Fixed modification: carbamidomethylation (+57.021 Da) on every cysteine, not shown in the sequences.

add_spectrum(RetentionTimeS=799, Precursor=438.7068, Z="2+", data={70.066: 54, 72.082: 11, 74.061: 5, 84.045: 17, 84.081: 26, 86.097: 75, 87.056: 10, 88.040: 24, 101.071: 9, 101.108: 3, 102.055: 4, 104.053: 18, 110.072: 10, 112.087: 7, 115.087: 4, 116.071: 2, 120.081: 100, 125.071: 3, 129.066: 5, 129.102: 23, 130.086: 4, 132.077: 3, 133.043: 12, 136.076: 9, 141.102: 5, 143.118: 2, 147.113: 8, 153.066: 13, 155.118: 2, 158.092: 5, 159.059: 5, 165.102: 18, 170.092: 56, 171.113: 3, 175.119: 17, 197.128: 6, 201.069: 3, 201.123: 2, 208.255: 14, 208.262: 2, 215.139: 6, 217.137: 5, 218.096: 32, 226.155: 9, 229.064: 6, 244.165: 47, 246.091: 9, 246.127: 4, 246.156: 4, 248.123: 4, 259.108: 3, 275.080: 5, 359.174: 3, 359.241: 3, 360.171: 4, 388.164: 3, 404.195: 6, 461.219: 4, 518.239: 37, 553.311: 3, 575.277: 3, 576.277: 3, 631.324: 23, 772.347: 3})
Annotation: [(70.066, "immonium P"), (84.081, "immonium K-NH3"), (86.097, "immonium L/I"), (87.056, "a_1"), (101.108, "immonium K"), (104.053, "immonium M"), (129.102, "y_1-H2O"), (130.086, "y_1-NH3"), (133.043, "immonium C(cam)"), (143.118, "int LG-CO"), (147.113, "y_1"), (171.113, "int LG"), (218.096, "a_2"), (226.155, "y_2-H2O"), (229.064, "b_2-NH3"), (244.165, "y_2"), (246.091, "b_2"), (275.080, "int GGC"), (359.174, "b_3"), (388.164, "int LGGC"), (404.195, "y_3"), (461.219, "y_4"), (518.239, "y_5"), (631.324, "y_6")]
Best candidate: NMLGGCPK
Probability correct: 99%
Elemental formula: C35H61N11O11S2; Monoisotopic mass: 875.3993 Da; Precursor error: -0.3 ppm; Bonds covered: 6 of 7; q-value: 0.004; From protein: Glutathione S-transferase class-mu 26 kDa isozyme (P08515); Organism: Schistosoma japonicum; Observed mass: 875.399 Da; Cleavage: one end was not made by the enzyme; Residues whose order the peaks leave open: N1-M2

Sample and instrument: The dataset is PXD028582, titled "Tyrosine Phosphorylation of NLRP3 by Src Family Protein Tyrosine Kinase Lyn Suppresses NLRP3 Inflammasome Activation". Sample: Mus musculus. Protease for the digest: trypsin. MS/MS acquired on Q Exactive HF.